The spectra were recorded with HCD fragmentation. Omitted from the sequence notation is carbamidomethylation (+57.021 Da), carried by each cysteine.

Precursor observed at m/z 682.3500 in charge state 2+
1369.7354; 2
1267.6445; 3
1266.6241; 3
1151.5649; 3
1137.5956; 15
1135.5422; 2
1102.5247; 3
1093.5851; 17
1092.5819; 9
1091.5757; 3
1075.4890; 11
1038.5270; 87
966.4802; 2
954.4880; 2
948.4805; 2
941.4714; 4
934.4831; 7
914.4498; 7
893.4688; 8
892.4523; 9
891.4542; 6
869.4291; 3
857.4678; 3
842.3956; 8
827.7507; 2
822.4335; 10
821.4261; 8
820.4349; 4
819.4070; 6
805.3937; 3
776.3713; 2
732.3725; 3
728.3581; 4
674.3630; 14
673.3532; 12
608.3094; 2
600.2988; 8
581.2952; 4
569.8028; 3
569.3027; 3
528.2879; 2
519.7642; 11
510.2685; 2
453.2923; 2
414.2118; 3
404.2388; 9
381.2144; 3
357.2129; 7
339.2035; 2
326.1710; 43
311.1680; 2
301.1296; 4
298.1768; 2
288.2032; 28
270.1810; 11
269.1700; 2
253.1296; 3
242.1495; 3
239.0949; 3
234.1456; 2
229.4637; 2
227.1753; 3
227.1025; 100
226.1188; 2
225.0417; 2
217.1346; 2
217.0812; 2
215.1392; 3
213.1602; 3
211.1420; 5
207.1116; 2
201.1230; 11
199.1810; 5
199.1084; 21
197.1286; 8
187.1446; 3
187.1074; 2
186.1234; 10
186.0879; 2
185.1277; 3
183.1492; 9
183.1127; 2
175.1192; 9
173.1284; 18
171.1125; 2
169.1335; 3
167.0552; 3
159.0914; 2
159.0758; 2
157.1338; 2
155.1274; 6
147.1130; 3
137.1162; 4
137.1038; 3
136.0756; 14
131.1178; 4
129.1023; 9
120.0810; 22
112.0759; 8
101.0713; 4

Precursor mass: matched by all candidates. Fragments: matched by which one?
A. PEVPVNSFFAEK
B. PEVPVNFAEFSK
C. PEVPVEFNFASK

B

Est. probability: 0.99
Fragment ions:
120.0810,F immonium
129.1023,y1-H2O
147.1130,y1
169.1335,internal VP-CO
197.1286,internal VP
199.1084,a2
227.1025,b2
234.1456,y2
298.1768,a3
326.1710,b3
381.2144,y3
519.7642,y9(2+)
569.3027,y10(2+)
569.8028,y10(2+) 13C
581.2952,y5
673.3532,p-H2O(2+)
728.3581,y6
842.3956,y7
941.4714,y8
1038.5270,y9
1137.5956,y10
1266.6241,y11